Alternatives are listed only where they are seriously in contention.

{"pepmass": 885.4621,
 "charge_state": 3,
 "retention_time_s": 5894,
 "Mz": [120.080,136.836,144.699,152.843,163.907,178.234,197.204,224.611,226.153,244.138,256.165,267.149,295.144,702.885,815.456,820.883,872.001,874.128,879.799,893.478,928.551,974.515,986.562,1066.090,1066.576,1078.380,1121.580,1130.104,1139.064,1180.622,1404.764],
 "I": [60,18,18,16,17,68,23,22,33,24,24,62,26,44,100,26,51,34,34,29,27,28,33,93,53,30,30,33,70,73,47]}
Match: FFTQC[+57.0215]DILPKPFC[+57.0215]QLEVTLLGK
Reliability: 0.90
Elemental formula: C123H192N28O33S2; Mass error: -0.1 ppm; Matched intensity: 47%; Backbone bonds with an ion: 6 of 21; Source protein: Cullin-5 (Cul5, Q9D5V5); Protein positions: 100-121; Protein's organism: Mus musculus
Assigned peaks:
* 1404.764 = y12
* 702.885 = y12++
* 815.456 = y14++
* 872.001 = y15++
* 928.551 = y16++
* 1130.104 = y19++
* 1180.622 = y20++
* 295.144 = b2
* 1121.580 = y19-NH3++
* 267.149 = a2
* 879.799 = precursor-NH3+++
* 120.080 = imm. F

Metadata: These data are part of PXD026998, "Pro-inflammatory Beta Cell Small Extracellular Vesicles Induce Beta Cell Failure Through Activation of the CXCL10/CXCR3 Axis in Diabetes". Source organism: Mus musculus. Protease for the digest: trypsin. Instrument: Orbitrap Fusion Lumos, HCD.